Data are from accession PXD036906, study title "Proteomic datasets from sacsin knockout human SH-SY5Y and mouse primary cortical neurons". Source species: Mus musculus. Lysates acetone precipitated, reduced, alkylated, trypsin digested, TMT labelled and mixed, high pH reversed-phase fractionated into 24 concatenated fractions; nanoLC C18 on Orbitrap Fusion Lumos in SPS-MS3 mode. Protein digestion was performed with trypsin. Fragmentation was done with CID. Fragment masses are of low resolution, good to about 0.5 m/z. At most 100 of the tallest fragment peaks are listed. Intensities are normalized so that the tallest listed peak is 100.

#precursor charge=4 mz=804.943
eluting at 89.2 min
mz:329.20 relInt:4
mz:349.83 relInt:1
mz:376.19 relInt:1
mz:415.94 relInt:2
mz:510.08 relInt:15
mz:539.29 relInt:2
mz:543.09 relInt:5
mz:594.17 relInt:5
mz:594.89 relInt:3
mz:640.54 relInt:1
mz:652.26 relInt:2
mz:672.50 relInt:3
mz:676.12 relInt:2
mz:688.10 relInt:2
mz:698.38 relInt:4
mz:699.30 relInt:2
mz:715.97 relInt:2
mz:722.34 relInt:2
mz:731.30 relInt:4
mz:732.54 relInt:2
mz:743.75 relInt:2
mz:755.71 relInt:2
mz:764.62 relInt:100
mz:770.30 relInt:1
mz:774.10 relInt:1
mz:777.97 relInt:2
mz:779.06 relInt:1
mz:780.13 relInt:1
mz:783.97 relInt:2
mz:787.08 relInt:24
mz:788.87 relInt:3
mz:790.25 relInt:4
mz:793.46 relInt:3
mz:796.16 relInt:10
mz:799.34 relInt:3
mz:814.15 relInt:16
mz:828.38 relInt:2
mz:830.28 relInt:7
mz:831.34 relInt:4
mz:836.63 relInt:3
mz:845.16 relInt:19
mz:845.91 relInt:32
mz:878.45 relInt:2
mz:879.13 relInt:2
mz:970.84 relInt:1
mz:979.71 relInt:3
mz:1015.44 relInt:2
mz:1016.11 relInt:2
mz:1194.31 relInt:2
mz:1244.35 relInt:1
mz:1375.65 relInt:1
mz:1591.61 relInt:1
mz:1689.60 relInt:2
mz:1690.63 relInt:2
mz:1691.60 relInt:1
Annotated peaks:
830.28 y5
415.94 y5^2
594.17 y6^2 +K[+229.1629]
672.50 y8^2 +GV
764.62 y10^2 +PS
814.15 y11^2 +V
543.09 y11^3
878.45 y12^2 +E
979.71 y14^2 +DS
329.20 b1 +[+229.1629]-V
539.29 b3 +PL
652.26 b4 +L
799.34 b5 +F
731.30 b11^2
796.16 b12^2 +E
1689.60 b13 +V
845.91 b13^2
1015.44 b17^2
787.08 b12-18^2
831.34 y5 M+1
1690.63 b13 M+1
Peptide: [+229.1629]-VPLLFSDEEDSEVPSGVK[+229.1629]PEDLK[+229.1629] (99%)
Modified residues: a TMT 6/10/11-plex tag on the N-terminus, a TMT 6/10/11-plex tag on K18 and a TMT 6/10/11-plex tag on K23
Formula: C136[13C]12H237N28[15N]3O47
Monoisotopic mass: 3215.7422 Da
Backbone bonds with an ion: 11 of 22
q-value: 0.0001
Organism: Mus musculus
Order not fixed by the main ion series: P2-L3, S6-E9, D10-S11, P14-S15, G16-V17, P19-K23